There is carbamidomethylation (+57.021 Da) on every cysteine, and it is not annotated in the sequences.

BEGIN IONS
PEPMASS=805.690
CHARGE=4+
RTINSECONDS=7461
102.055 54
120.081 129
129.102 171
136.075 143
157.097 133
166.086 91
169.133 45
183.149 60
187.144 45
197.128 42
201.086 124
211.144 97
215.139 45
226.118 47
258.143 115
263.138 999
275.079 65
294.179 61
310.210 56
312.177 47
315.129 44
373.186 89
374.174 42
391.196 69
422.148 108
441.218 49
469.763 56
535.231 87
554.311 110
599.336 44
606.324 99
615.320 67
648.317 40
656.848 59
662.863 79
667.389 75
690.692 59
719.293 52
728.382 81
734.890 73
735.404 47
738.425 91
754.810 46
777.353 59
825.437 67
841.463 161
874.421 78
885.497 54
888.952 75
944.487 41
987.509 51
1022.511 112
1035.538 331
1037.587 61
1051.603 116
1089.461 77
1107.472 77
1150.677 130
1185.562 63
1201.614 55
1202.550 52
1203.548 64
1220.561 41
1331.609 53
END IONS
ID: LEKDEIIPIVPPVPNTSLTDYFALIEHR - very likely, 90%
Modified residues: none
Theoretical neutral mass: 3218.7227 Da
Intensity explained: 34%
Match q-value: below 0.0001
Annotation: 312.177 y2 | 441.218 y3 | 554.311 y4 | 667.389 y5 | 738.425 y6 | 885.497 y7 | 888.952 y15(2+) | 1035.538 y18(2+) | 690.692 y18(3+) | 728.382 b6 | 841.463 b7 | 469.763 b8(2+) | 1051.603 b9 | 1150.677 b10 | 215.139 a2 | 294.179 int(VPP) | 310.210 int(PIV) | 606.324 int(PPVPNT) | 102.055 E immonium | 120.081 F immonium | 136.075 Y immonium

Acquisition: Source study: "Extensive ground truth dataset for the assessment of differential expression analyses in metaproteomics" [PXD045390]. Proteolysis was carried out with trypsin. Fragmentation by HCD; spectra measured on Orbitrap Exploris 480.